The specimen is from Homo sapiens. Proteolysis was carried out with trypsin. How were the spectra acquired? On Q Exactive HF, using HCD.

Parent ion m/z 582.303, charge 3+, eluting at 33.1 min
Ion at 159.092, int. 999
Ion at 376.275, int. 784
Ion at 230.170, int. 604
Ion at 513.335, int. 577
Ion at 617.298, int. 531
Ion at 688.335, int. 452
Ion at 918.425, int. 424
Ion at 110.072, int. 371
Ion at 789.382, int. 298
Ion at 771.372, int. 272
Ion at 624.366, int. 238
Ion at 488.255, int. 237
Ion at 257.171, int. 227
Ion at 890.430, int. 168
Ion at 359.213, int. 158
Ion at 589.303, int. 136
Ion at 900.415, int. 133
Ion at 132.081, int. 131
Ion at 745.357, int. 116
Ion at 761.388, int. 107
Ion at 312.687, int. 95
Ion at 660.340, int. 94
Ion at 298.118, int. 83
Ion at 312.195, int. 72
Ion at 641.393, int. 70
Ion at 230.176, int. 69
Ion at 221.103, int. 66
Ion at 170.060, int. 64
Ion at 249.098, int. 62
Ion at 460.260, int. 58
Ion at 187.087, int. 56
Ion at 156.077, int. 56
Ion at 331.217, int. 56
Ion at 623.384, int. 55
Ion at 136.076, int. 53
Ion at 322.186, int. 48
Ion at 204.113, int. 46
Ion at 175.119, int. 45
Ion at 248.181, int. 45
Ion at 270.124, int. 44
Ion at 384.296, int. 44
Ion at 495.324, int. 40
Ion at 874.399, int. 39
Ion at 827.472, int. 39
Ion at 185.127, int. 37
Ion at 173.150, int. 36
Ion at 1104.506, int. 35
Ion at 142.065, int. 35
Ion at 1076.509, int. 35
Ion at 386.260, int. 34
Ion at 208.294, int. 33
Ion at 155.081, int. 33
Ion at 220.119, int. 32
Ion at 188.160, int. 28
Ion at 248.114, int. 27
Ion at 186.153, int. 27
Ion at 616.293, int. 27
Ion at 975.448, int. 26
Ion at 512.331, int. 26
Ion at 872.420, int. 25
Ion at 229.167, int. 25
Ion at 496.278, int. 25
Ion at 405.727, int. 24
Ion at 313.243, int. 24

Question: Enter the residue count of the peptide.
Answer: It has 10 residues.

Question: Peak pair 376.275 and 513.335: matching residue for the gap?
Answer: It works out to 137.060, which fits histidine (H) (residue mass 137.059).

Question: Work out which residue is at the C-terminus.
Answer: Lysine, i.e. K.

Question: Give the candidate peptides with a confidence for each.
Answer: (+229.16)-EEEATEWQHK(+229.16) (near certain)

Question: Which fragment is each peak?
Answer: 376.28 -> y1 +K(+229.16) | 513.34 -> y2 +H | 257.17 -> y2(2+) | 641.39 -> y3 +Q | 827.47 -> y4 +W | 359.21 -> b1 +(+229.16)-E | 488.26 -> b2 +E | 617.30 -> b3 +E | 688.34 -> b4 +A | 789.38 -> b5 +T | 918.43 -> b6 +E | 1104.51 -> b7 +W | 495.32 -> y2-H2O | 623.38 -> y3-H2O | 624.37 -> y3-NH3 | 312.69 -> y3-NH3(2+) | 405.73 -> y4-NH3(2+) | 771.37 -> b5-H2O | 900.42 -> b6-H2O | 331.22 -> a1 | 460.26 -> a2 | 589.30 -> a3 | 660.34 -> a4 | 761.39 -> a5 | 890.43 -> a6 | 1076.51 -> a7 | 110.07 -> imm. H | 159.09 -> imm. W | 230.17 -> tag ion

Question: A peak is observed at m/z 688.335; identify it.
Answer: That's b4 at m/z 688.335, in other words the first 4 residues (EEEA), charge 1+.